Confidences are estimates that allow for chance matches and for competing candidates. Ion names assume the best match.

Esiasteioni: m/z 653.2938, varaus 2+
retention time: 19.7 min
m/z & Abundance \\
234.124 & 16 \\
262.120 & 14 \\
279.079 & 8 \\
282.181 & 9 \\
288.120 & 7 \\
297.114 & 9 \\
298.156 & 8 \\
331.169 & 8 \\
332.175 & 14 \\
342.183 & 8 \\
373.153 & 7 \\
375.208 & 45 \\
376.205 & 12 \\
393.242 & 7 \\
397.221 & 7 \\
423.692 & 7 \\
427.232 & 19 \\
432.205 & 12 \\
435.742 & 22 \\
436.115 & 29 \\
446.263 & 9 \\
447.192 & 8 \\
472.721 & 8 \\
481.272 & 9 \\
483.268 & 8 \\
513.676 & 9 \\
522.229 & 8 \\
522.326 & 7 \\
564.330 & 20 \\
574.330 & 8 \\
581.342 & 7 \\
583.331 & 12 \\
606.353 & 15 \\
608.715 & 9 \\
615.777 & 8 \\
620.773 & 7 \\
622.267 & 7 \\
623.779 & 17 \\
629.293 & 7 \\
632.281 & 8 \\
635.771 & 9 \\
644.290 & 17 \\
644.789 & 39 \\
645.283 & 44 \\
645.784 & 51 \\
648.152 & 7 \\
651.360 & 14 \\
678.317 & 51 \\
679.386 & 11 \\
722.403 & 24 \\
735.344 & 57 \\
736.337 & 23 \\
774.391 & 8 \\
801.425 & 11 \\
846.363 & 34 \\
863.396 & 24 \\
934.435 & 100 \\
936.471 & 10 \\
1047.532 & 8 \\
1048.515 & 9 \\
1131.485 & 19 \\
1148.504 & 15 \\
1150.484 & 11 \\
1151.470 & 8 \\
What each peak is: 279.079 -> a(2); 427.232 -> y(7)-NH3++; 435.742 -> y(7)++; 436.115 -> b(3); 564.330 -> y(4)-NH3; 644.290 -> precursor-H2O++; 644.789 -> precursor-NH3++; 651.360 -> y(5)-NH3; 722.403 -> y(6)-NH3; 1131.485 -> b(9)
Likeliest peptide: C(pyrocam)YEMASHLRR
Assignment confidence: very low, 30%
Other contenders: another sequence or form, moderate, 70%

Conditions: Sample source (organism): Ovis aries. Proteins were subjected to digestion with trypsin. Instrument for these spectra: timsTOF Pro.